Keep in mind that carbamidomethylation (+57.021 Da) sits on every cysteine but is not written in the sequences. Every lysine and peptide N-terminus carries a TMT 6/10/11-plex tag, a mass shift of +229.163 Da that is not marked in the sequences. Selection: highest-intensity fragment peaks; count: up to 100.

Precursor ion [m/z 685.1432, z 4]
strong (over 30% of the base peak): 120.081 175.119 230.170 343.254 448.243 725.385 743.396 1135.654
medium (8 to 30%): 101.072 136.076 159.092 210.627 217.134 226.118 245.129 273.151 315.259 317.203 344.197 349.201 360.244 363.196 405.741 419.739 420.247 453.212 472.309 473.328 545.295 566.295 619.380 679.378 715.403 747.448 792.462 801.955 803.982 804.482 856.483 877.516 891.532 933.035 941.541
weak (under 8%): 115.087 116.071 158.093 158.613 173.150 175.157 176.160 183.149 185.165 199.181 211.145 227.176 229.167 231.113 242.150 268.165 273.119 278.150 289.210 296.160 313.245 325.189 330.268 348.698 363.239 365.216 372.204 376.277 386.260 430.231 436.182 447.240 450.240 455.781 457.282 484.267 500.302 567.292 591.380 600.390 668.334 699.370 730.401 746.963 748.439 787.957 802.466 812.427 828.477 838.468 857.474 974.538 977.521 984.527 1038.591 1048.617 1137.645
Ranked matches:
* SMPPTIQFNKPFVIILYDR (0.99)
PTMs: only the fixed ones
Molecular formula: C124[13C]8H207N27[15N]2O31S
Theoretical neutral mass: 2736.5443 Da
Error: -0.2 ppm
Source protein: Serpin domain-containing protein (SERPINA4, A0ABI7Y024)
Residues: 450-468
Taxon: Felis catus
Neutral mass: 2736.544 Da
Peptide ends: one end was not made by the enzyme
Fragment assignments:
* 101.072 = immonium Q
* 120.081 = immonium F
* 136.076 = immonium Y
* 158.093 = y1-NH3
* 175.119 = y1
* 199.181 = int(II-CO)
* 217.134 = int(PF-CO)
* 227.176 = int(II)
* 230.170 = cleaved tag
* 242.150 = int(IQ)
* 245.129 = int(PF)
* 273.119 = y2-NH3
* 278.150 = int(PPT-H2O)
* 289.210 = a1
* 296.160 = int(PPT)
* 317.203 = b1
* 344.197 = int(PFV)
* 420.247 = a2
* 430.231 = b2-H2O
* 436.182 = y3-NH3
* 448.243 = b2
* 453.212 = y3
* 457.282 = int(PFVI)
* 472.309 = int(NK)
* 545.295 = b3
* 566.295 = y4
* 619.380 = int(FNK)
* 679.378 = y5
* 715.403 = a5
* 725.385 = b5-H2O
* 743.396 = b5
* 746.963 = y10++
* 792.462 = y6
* 801.955 = b10++
* 803.982 = y11++
* 804.482 = y11++ isotope
* 838.468 = b6-H2O
* 856.483 = b6
* 877.516 = y12++
* 891.532 = y7
* 933.035 = y13-NH3++
* 941.541 = y13++
* 1038.591 = y8
* 1048.617 = y15++
* 1135.654 = y9

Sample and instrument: Sample from Felis catus. The sample: material: serum. The digest was prepared with trypsin. Data acquired on Q Exactive.